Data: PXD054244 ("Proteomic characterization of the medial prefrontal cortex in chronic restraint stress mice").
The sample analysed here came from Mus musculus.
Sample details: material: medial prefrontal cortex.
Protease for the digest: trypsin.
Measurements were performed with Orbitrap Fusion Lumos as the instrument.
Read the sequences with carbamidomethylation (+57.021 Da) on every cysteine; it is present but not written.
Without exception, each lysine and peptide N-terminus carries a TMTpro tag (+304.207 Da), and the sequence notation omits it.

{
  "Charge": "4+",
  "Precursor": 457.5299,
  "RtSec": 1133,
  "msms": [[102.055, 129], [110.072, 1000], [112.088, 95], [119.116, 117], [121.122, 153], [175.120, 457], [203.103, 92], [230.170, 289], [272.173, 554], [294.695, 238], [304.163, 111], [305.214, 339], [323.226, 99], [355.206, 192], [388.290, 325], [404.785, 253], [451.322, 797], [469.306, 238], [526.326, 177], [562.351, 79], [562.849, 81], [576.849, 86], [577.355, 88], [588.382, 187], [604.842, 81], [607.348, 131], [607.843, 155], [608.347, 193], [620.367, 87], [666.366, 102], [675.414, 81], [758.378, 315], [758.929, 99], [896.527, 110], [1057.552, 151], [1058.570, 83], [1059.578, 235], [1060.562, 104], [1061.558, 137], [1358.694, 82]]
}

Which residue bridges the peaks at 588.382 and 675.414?
Between the peaks lies a gap of 87.032, matching serine (S), for which the residue mass is 87.032.

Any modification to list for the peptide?
No.

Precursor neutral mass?
It is 1826.090 Da, since (m/z − 1.00728) × 4 gives that value.

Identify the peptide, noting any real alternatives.
1) AKENTSHK | very high, 99%

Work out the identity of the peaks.
102.055 is imm(E); 110.072 is imm(H); 294.695 is y2 2+; 305.214 is whole tag; 404.785 is b2 2+; 451.322 is y1; 469.306 is b3 2+; 526.326 is b4 2+; 576.849 is b5 2+; 577.355 is b5 2+ iso1; 588.382 is y2; 620.367 is b6 2+; 675.414 is y3

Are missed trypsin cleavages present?
Yes; the enzyme missed 1, after K2.

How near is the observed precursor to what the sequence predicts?
m/z (calc) = 457.5281; error = +4.0 ppm.

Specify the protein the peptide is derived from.
Structural maintenance of chromosomes protein 1A (Smc1a, Q9CU62), residues 301 to 308.

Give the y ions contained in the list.
y1, y2 and y3.